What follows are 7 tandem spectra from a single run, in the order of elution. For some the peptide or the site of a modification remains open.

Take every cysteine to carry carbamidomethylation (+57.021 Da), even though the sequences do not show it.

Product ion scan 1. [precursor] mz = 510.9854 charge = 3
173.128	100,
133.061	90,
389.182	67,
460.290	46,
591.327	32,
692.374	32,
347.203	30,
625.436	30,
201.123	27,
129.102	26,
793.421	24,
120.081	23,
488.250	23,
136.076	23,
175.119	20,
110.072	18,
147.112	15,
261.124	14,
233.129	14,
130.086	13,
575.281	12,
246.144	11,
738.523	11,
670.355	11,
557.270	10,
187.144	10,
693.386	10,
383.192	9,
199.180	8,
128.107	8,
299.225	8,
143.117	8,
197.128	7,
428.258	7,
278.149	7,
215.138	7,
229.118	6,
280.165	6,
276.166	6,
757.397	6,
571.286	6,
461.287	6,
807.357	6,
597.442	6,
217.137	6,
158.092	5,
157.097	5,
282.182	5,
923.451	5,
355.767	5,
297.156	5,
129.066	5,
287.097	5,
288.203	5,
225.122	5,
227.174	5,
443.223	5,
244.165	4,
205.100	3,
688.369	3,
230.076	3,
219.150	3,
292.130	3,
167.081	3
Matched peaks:
| m/z | ion |
|---|---|
| 175.119 | y1 |
| 276.166 | y2 |
| 347.203 | y3 |
| 460.290 | y4 |
| 591.327 | y5 |
| 692.374 | y6 |
| 793.421 | y7 |
| 625.436 | b6 |
| 738.523 | b7 |
| 158.092 | y1-NH3 |
| 597.442 | a6 |
Peptide: KLK[Methyl]GAILTTMLATR [possible, 60%]; alternatively K[Methyl]LKGAILTTMLATR [unlikely, 25%]; alternatively anything else [unlikely, 15%]

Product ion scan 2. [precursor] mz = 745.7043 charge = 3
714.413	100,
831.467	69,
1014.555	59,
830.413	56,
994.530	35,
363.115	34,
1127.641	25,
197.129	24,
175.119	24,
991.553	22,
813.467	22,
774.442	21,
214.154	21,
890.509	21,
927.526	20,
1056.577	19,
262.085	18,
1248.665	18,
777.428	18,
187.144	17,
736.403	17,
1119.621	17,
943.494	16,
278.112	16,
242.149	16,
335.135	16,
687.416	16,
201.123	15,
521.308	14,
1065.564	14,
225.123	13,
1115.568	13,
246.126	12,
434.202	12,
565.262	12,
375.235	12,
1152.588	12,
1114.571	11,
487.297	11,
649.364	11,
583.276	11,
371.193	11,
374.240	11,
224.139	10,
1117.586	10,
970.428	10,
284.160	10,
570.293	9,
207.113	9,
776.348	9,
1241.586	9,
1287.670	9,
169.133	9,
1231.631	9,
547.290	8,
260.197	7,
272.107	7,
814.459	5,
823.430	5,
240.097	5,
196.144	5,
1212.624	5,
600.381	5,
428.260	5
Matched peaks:
| m/z | ion |
|---|---|
| 175.119 | y1 |
| 487.297 | y4 |
| 600.381 | y5 |
| 687.416 | y6 |
| 774.442 | y7 |
| 831.467 | y8 |
| 994.530 | y9 |
| 1065.564 | y10 |
| 1152.588 | y11 |
| 970.428 | b8 |
| 1241.586 | b11 |
| 813.467 | y8-H2O |
| 1248.665 | y12-NH3 |
Peptide: [Acetyl]-KHEALM[Oxidation]SDLSAYGSSIQALR [likely, 65%]; alternatively K[Acetyl]HEALM[Oxidation]SDLSAYGSSIQALR [unlikely, 5%]; alternatively anything else [unlikely, 30%]

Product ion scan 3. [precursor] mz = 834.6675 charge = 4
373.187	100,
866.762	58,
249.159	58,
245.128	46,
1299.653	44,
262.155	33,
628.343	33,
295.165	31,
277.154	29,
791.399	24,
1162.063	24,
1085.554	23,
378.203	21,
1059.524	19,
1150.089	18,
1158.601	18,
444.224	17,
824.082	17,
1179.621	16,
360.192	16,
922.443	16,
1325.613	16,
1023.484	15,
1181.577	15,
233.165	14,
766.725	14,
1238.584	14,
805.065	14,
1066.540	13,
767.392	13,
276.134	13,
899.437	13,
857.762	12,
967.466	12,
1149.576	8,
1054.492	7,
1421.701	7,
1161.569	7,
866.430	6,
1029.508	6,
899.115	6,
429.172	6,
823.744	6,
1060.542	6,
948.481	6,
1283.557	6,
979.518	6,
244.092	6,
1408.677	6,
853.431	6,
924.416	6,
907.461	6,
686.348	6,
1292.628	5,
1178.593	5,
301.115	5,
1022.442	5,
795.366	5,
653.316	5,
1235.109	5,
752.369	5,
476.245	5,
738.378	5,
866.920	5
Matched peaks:
| m/z | ion |
|---|---|
| 295.165 | y2 |
| 738.378 | y6 |
| 277.154 | b2 |
| 378.203 | b3 |
| 907.461 | b16 2+ |
| 686.348 | b18 3+ |
| 1085.554 | b19 2+ |
| 1149.576 | b20 2+ |
| 766.725 | b20 3+ |
| 1235.109 | b23 2+ |
| 823.744 | b23 3+ |
| 1299.653 | b24 2+ |
| 866.762 | b24 3+ |
| 899.115 | b25 3+ |
| 1421.701 | b26 2+ |
| 360.192 | b3-H2O |
| 249.159 | a2 |
| 244.092 | internal GGE |
| 301.115 | internal GGGE |
| 373.187 | internal PFQ |
| 444.224 | internal PFQA |
| 824.082 | b23 3+ 13C |
Peptide: IYTLSSNKPQRPGFSHENIQGGGEPFQALY [probable, 90%]
Chemical formula: C150H223N41O46 | Theoretical neutral mass: 3334.6371 Da | Precursor mass error: +1.1 ppm | Protein's organism: Mus musculus | Termini: one end was not made by the enzyme

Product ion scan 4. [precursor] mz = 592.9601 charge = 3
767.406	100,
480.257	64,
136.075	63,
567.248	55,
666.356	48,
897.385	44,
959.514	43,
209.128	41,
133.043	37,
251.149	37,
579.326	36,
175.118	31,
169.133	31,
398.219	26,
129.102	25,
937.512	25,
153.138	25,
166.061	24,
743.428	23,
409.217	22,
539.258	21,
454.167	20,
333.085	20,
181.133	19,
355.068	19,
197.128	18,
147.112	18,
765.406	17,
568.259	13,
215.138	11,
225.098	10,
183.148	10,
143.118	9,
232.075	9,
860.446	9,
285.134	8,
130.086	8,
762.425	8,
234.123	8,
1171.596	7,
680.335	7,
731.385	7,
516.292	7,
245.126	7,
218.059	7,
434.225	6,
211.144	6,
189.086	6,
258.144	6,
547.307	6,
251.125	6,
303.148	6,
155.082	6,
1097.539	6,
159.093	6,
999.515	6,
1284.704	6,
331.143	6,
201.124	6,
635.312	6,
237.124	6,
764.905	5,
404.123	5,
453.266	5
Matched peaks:
| m/z | ion |
|---|---|
| 175.118 | y1 |
| 409.217 | y3 |
| 480.257 | y4 |
| 579.326 | y5 |
| 666.356 | y6 |
| 767.406 | y7 |
| 937.512 | y9 |
| 1097.539 | y10 |
| 225.098 | b2 |
| 454.167 | b4 |
| 567.248 | b5 |
| 680.335 | b6 |
| 897.385 | b8 |
| 245.126 | y2-NH3 |
| 539.258 | a5 |
| 258.144 | internal SVA |
| 331.143 | internal ICG |
| 133.043 | C(cam) immonium |
Peptide: SHDNIICGITSVAFSR [confident, 99%]
Chemical formula: C75H121N23O25S | Theoretical neutral mass: 1775.8625 Da | Precursor mass error: -2.2 ppm | Protein's organism: Mus musculus | Termini: one end was not made by the enzyme

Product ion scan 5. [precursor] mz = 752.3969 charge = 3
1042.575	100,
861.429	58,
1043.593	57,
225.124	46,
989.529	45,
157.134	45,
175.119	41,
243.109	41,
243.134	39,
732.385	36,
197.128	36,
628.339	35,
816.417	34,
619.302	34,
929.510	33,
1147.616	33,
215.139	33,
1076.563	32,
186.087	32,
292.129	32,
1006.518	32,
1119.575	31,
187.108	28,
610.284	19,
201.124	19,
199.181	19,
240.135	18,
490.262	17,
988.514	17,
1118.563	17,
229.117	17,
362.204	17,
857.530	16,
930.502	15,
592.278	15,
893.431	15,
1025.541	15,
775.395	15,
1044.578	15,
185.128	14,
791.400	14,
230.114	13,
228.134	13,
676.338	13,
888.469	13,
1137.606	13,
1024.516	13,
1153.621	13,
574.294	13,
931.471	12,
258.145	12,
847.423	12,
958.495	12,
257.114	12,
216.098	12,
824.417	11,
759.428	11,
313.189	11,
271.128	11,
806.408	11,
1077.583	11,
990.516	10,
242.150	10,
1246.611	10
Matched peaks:
| m/z | ion |
|---|---|
| 362.204 | y3 |
| 490.262 | y4 |
| 619.302 | y5 |
| 732.385 | y6 |
| 861.429 | y7 |
| 989.529 | y8 |
| 1118.563 | y9 |
| 243.134 | b2 |
| 610.284 | b5 |
| 824.417 | b7 |
| 1024.516 | b9 |
| 1137.606 | b10 |
| 258.145 | y2-NH3 |
| 225.124 | b2-H2O |
| 592.278 | b5-H2O |
| 806.408 | b7-H2O |
| 893.431 | b8-H2O |
| 1006.518 | b9-H2O |
| 215.139 | a2 |
Peptide: [Acetyl]-LSTHELTSLLEKELEQSQK [possible, 55%]; alternatively anything else [possible, 45%]

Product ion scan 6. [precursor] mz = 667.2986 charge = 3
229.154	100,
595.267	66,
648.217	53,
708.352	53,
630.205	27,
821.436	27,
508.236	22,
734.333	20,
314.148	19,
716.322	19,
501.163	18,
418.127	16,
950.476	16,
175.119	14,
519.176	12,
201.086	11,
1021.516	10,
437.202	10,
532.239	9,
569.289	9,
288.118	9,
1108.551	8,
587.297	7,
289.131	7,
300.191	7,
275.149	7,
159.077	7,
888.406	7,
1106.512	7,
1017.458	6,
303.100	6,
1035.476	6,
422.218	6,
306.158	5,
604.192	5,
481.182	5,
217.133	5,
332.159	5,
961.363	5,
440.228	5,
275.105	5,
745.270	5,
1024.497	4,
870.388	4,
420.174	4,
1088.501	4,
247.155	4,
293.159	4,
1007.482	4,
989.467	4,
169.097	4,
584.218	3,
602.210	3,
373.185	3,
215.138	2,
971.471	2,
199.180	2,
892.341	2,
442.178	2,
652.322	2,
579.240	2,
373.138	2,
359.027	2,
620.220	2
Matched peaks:
| m/z | ion |
|---|---|
| 175.119 | y1 |
| 306.158 | y2 |
| 437.202 | y3 |
| 508.236 | y4 |
| 595.267 | y5 |
| 708.352 | y6 |
| 821.436 | y7 |
| 950.476 | y8 |
| 1021.516 | y9 |
| 1108.551 | y10 |
| 303.100 | b2 |
| 418.127 | b3 |
| 519.176 | b4 |
| 648.217 | b5 |
| 745.270 | b6 |
| 892.341 | b7 |
| 289.131 | y2-NH3 |
| 420.174 | y3-NH3 |
| 501.163 | b4-H2O |
| 584.218 | b5-CH4SO |
| 630.205 | b5-H2O |
| 961.363 | b8-H2O |
| 275.105 | a2 |
| 620.220 | a5 |
| 159.077 | internal SA |
| 201.086 | internal AE |
| 288.118 | internal SAE |
| 314.148 | internal PFS-H2O |
| 332.159 | internal PFS |
| 532.239 | internal PFSAE |
Peptide: [Delta:H(2)C(2)]-M[Oxidation]EDTEPFSAELLSAMMR [probable, 90%]
Theoretical neutral mass: 1998.8737 Da | Precursor mass error: +0.1 ppm | Protein's organism: Mus musculus

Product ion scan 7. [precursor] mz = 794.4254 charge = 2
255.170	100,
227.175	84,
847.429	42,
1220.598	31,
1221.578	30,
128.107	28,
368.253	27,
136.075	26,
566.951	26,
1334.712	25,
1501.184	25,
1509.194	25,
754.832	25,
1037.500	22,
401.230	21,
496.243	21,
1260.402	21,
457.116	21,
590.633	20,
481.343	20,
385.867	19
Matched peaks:
| m/z | ion |
|---|---|
| 847.429 | y7 |
| 1220.598 | y10 |
| 255.170 | b2 |
| 368.253 | b3 |
| 128.107 | a1 |
| 227.175 | a2 |
Peptide: [Acetyl]-LVILMEPFEDALR [possible, 40%]; alternatively anything else [possible, 60%]

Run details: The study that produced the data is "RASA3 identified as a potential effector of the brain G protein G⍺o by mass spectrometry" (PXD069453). The specimen is from Mus musculus. The sample: material: whole brain lysate immunoprecipitate; treatment: anti-Gαo IP, GDP; dose: 100 µM nucleotide; extract: gel plug in-gel tryptic digest. Digest: trypsin. Instrument: Q Exactive Plus (fragmentation by HCD).